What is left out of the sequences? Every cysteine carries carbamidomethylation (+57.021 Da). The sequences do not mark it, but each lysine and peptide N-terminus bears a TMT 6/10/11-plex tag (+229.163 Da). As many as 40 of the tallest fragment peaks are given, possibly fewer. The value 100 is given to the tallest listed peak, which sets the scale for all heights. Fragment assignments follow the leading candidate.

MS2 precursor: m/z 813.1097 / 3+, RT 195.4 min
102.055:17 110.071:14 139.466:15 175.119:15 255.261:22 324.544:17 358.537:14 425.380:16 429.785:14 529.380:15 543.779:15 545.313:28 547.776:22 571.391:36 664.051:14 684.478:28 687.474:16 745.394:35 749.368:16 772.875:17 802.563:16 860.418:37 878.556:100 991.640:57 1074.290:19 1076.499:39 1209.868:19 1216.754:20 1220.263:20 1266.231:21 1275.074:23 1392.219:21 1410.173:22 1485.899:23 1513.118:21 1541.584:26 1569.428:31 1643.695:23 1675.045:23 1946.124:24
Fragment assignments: y8 878.556, y9 991.640, b8 1076.499, b6 860.418, y5 571.391, b5 745.394, y6 684.478, b3 545.313, Imm-E 102.055, y1 175.119, Imm-H 110.071
Assignment: LSDAEDTDEQLLGHLLIVAR
Estimated probability: 0.90
Elemental formula: C103[13C]4H178N27[15N]O36 | Theoretical neutral mass: 2436.3063 Da | Precursor mass error: +0.4 ppm | Share of listed intensity explained: 42% | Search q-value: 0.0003 | Source protein: Histidine triad (HIT) family protein (MGAL_10B094417, A0A8B6C7Q3) | Residues: 63-82

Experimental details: Species of origin: Mytilus galloprovincialis. Conditions of this sample: run type: fraction series; material: gills; mixed conditions: control, solvent control (acetone) and TDCPP 10 µg/L at 7 and 28 days; extract: high pH reversed-phase peptide fraction; fraction: fraction 4. The digest was prepared with trypsin. Measurements were performed with LTQ Orbitrap Elite as the instrument.